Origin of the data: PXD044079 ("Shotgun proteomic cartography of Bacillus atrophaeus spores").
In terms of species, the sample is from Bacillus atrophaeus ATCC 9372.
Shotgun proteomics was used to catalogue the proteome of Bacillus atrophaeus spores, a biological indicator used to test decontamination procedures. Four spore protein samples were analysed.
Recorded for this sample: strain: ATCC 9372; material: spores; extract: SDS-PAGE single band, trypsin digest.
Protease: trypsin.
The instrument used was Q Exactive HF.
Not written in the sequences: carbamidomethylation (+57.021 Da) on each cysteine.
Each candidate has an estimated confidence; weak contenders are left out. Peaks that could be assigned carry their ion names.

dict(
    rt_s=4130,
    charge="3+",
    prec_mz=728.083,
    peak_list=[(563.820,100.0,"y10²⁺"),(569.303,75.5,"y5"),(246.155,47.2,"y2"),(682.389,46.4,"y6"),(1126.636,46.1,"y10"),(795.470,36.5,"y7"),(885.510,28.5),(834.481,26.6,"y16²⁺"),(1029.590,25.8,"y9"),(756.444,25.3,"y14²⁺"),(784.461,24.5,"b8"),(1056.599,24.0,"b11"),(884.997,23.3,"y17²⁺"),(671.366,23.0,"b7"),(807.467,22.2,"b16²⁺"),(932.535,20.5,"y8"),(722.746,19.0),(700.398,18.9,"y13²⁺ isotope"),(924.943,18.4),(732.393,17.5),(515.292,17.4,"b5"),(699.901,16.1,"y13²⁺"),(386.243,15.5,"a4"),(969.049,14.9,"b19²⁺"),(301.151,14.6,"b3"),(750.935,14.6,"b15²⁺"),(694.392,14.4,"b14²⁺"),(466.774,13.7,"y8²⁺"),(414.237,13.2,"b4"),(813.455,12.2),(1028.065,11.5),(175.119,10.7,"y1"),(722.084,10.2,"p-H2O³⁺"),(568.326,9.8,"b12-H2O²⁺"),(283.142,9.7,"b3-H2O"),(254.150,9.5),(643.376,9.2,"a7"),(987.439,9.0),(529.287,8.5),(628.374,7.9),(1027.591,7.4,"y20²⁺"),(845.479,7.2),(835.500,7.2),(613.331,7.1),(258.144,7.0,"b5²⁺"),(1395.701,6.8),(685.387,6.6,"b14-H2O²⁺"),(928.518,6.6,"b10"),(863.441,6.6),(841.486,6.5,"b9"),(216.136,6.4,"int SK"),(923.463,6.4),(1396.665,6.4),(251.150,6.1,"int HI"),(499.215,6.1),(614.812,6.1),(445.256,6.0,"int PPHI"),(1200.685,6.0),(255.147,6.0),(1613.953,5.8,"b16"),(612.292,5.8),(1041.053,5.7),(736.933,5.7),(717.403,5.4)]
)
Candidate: KGDITGVIGSKPPHILPPEAR (99%)
Molecular formula: C98H164N28O28 | Calculated mass: 2181.2270 Da | Bonds covered: 16 of 20 | Protein's organism: Bacillus atrophaeus | Order not fixed by the main ion series: G2-D3, G6-V7, P17-E19